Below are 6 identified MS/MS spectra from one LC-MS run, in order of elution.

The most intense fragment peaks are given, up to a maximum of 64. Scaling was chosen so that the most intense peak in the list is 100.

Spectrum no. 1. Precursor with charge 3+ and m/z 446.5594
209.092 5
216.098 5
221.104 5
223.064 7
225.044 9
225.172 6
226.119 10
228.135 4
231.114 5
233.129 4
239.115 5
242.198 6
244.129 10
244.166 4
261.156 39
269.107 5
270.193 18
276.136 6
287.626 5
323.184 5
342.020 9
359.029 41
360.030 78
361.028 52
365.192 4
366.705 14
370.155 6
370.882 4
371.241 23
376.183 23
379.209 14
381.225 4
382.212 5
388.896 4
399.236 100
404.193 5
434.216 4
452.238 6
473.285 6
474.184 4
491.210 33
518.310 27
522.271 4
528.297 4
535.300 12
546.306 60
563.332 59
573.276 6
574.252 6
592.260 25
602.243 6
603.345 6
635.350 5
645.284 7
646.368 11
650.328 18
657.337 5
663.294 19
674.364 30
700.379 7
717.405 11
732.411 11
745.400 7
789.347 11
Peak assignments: b3 (399.236), b4 (546.306), y2 (261.156), y4 (491.210), b5 (674.364), a4 (518.310), y5 (592.260), y3 (376.183), a3 (371.241), y6 (663.294), b2 (270.193), a6 (717.405), a5 (646.368), y2-17 (244.129), y6-18 (645.284), b6 (745.400), a2 (242.198), y5-18 (574.252), int(FQ) (276.136), b3-17 (382.212), b5-17 (657.337), y5-18(2+) (287.626), y4-17 (474.184), b3-18 (381.225), b4-18 (528.297)
Proposed peptides:
1. RLEFQATN(deam)DNK picked at isotope +1 (90%)

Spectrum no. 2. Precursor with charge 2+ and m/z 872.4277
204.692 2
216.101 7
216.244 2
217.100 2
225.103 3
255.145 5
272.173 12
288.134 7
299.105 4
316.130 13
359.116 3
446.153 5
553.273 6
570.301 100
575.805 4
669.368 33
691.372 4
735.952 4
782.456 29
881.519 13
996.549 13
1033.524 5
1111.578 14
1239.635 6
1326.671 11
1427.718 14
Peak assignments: y5 (570.301), y6 (669.368), y7 (782.456), y10 (1111.578), y13 (1427.718), b2 (316.130), y8 (881.519), y9 (996.549), y2 (272.173), y12 (1326.671), a2 (288.134), y5-17 (553.273), y11 (1239.635), int(SQDD) (446.153), y2-17 (255.145)
Proposed peptides:
1. WETSQDDVIVPSNPR picked at isotope +1 (99%)

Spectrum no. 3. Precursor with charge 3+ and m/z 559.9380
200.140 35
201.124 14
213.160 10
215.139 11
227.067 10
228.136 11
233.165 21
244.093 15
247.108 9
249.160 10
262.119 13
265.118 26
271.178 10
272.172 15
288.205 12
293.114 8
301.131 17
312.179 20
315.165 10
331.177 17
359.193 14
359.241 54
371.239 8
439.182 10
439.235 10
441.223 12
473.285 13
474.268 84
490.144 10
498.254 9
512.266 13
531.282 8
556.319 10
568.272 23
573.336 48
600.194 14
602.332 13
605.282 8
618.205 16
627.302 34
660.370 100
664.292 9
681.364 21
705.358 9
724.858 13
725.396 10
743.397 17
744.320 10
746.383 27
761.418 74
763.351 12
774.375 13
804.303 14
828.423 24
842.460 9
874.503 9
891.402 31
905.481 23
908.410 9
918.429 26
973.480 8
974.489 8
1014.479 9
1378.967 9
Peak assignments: y6 (660.370), y4 (474.268), y7 (761.418), y3 (359.241), y5 (573.336), b8 (804.303), y2 (288.205), y2-17 (271.178), b3 (315.165), y8 (874.503)
Proposed peptides:
1. SVQDN(deam)GSDLTSVDALR (90%)

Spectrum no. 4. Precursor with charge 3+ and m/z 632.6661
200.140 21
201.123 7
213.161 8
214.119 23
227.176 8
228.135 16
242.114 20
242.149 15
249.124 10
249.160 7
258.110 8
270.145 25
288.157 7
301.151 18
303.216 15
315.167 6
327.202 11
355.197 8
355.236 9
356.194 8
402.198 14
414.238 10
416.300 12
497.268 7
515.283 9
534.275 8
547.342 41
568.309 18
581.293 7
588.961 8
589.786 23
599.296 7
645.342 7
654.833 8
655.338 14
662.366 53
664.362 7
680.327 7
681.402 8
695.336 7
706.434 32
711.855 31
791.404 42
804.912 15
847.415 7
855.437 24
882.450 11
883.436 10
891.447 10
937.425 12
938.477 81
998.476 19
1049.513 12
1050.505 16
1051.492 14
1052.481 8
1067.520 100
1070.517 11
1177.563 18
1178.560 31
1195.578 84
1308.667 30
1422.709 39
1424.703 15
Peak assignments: y8 (1067.520), y9 (1195.578), y7 (938.477), y5 (662.366), y6 (791.404), y4 (547.342), y11 (1422.709), y9-17 (1178.560), y11(2+) (711.855), y10 (1308.667), int(TSV-18) (270.145), y14(2+) (855.437), int(VN) (214.119), y9-17(2+) (589.786), y3-17(2+) (200.140), int(SVN) (301.151), y9-18 (1177.563), b6-18 (568.309), int(NL) (228.135), y8-17 (1050.505), y13(2+) (804.912), y2 (303.216), int(LQ) (242.149), y10(2+) M+1 (655.338), int(TSVN) (402.198), y3 (416.300), y8-18 (1049.513), y15-17(2+) (882.450), int(VNL) (327.202), int(SVNL) (414.238), b4-18 (355.197), y10(2+) (654.833), int(QE) (258.110), int(NLQ) (356.194), b7-18 (681.402), y5-17 (645.342), int(TSV) (288.157)
Proposed peptides:
1. IATSVNLQEFEDMIKR picked at isotope +2 (99%)

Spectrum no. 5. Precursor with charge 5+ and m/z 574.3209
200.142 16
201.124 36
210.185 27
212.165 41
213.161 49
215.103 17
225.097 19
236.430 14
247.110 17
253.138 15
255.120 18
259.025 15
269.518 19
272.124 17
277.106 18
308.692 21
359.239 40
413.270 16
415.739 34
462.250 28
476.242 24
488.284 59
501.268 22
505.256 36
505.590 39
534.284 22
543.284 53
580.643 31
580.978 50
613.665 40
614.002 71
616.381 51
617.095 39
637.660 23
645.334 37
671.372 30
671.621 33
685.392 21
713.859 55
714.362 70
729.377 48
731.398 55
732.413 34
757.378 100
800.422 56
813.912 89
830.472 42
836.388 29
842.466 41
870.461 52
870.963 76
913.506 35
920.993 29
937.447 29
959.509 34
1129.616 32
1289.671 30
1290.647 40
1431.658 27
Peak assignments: y13(2+) (757.378), y14(2+) (813.912), y15(2+) M+1 (870.963), y16(3+) M+1 (614.002), y12(2+) M+1 (714.362), y4 (488.284), b8 (800.422), y6 (731.398), y12(2+) (713.859), y15(2+) (870.461), y5 (616.381), y15(3+) M+1 (580.978), int(IV) (213.161), y7 (830.472), y3 (359.239), y16(3+) (613.665), y13(3+) M+1 (505.590), y11(2+) (645.334), y13(3+) (505.256), int(LS) (201.124), b9 (913.506), y8 (959.509), y7(2+) (415.739), y10 (1129.616), y15(3+) (580.643), y11 (1289.671), y12(3+) (476.242), y5(2+) (308.692), b7 (685.392), int(SH) (225.097), int(VD) (215.103), int(GVD) (272.124)
Proposed peptides:
1. ALTDKGVDIIVLLSHC(cam)GLEVDKELAR picked at isotope +3 (99%)

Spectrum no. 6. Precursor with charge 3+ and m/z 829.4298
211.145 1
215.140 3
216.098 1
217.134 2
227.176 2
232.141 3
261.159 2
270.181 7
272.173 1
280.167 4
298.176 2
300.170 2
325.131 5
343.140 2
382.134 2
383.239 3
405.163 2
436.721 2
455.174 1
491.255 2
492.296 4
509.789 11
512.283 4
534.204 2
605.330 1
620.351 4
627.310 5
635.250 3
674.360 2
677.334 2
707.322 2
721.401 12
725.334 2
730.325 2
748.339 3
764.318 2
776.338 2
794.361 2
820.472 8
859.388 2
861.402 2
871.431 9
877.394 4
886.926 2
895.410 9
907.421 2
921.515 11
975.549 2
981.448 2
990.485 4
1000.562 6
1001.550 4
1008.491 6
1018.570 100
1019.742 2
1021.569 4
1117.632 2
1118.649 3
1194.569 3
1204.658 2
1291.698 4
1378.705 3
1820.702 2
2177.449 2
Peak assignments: y9 (1018.570), y6 (721.401), y8 (921.515), y9(2+) (509.789), b8 (895.410), y7 (820.472), y9-18 (1000.562), b9 (1008.491), y9-17 (1001.550), y12 (1291.698), b9-18 (990.485), y5 (620.351), b8-18 (877.394), y4 (492.296), int(VPT-18) (280.167), y2 (232.141), b2 (215.140), b7 (748.339), b10 (1194.569), y11 (1204.658), int(LW) (300.170), y10 (1117.632), b7-18 (730.325), int(TEFL) (491.255), int(FL) (261.159), int(TSSE) (405.163), int(VPT) (298.176)
Proposed peptides:
1. ITSSETEFLWSSVPTVTQFIGR picked at isotope +1 (99%)

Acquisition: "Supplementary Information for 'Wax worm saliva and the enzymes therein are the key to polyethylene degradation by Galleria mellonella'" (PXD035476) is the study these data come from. The biological source of the sample is Galleria mellonella. Saliva diluted in Tris-Cl/NaCl/DTT/glycerol buffer; tryptic peptides separated on Easy-nLC 1000 with PepMap C18 (15 cm), 60 min gradient; Q Exactive HF, data-dependent top-15 HCD, positive mode; Sequest/Proteome Discoverer search. The protease used was trypsin. Spectrometer: Q Exactive HF.